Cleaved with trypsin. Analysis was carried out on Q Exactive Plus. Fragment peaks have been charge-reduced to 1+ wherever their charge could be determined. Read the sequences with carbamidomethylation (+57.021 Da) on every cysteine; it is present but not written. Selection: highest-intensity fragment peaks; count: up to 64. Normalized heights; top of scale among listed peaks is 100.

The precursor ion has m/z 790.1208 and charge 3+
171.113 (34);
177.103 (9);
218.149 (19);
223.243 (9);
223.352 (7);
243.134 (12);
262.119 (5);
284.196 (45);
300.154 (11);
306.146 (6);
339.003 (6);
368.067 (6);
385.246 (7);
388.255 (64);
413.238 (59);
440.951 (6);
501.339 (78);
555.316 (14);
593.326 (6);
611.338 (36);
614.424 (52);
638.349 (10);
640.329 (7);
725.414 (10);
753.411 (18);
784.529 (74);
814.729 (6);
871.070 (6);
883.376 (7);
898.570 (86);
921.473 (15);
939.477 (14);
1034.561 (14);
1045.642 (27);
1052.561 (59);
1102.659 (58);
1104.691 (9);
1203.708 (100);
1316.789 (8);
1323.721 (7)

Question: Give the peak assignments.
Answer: 218.149: y2, 388.255: y4, 501.339: y5, 614.424: y6, 784.529: y8, 898.570: y9, 1045.642: y10, 1102.659: y11, 1203.708: y12, 1316.789: y13, 171.113: b2, 284.196: b3, 413.238: b4, 611.338: b6, 939.477: b10, 1052.561: b11, 1323.721: b14, 593.326: b6-H2O, 921.473: b10-H2O, 385.246: a4, 243.134: LE internal, 262.119: FN internal, 300.154: GLE internal, 306.146: TGF internal, 555.316: PGSSLI internal

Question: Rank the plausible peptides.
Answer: LGLEPTPGSSLITGFNGLILGLAK
Chance of being right: 0.99